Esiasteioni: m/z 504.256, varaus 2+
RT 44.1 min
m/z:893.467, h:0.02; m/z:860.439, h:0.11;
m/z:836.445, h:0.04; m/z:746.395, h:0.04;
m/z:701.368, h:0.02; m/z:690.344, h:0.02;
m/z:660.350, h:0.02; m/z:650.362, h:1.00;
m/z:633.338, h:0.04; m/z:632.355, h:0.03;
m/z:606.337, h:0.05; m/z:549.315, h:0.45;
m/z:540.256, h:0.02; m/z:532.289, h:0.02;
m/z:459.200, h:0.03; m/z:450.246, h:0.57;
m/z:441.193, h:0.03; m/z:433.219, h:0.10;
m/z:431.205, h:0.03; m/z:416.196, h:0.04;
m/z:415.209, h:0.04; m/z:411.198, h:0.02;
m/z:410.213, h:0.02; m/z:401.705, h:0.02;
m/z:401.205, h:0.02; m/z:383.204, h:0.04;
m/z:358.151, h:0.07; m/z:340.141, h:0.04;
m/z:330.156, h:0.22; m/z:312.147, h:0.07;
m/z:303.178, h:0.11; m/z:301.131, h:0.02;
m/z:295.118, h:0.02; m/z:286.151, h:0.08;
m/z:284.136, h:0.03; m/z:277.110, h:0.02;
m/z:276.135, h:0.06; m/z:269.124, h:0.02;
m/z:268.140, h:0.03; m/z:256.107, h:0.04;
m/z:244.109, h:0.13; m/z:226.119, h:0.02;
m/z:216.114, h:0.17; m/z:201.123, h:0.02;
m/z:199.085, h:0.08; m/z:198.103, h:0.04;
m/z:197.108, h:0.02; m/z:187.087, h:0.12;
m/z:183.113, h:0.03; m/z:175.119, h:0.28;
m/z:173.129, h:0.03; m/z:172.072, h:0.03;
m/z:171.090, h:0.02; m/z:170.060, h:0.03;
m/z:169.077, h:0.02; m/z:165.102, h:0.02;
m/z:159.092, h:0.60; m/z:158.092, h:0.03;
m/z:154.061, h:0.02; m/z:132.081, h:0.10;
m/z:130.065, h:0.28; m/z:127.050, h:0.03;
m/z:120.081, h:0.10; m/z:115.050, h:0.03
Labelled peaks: 175.119 [y1+]; 303.178 [y2+]; 450.246 [y3+]; 549.315 [y4+]; 650.362 [y5+]; 836.445 [y6+]; 893.467 [y7+]; 115.050 [b2+]; 172.072 [b3+]; 358.151 [b4+]; 459.200 [b5+]; 158.092 [y1-NH3+]; 286.151 [y2-NH3+]; 433.219 [y3-NH3+]; 532.289 [y4-NH3+]; 632.355 [y5-H2O+]; 633.338 [y5-NH3+]; 410.213 [y6-NH3++]; 154.061 [b3-H2O+]; 340.141 [b4-H2O+]; 441.193 [b5-H2O+]; 540.256 [b6-H2O+]; 330.156 [a4+]; 431.205 [a5+]; 173.129 [internal TV-CO]; 183.113 [internal TV-H2O]; 201.123 [internal TV]; 216.114 [internal GW-CO]; 244.109 [internal GW]; 276.135 [internal FQ]; 301.131 [internal GGW]; 120.081 [imm. F]; 159.092 [imm. W]
Peptide: GGGWTVFQR (prob. 99%)
Molecular formula: C46H66N14O12 | Calculated monoisotopic mass: 1006.4985 Da | Bonds covered: 7 of 8 | Precursor neutral mass: 1006.497 Da

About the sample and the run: Sample species: Homo sapiens. The spectra were recorded with HCD fragmentation.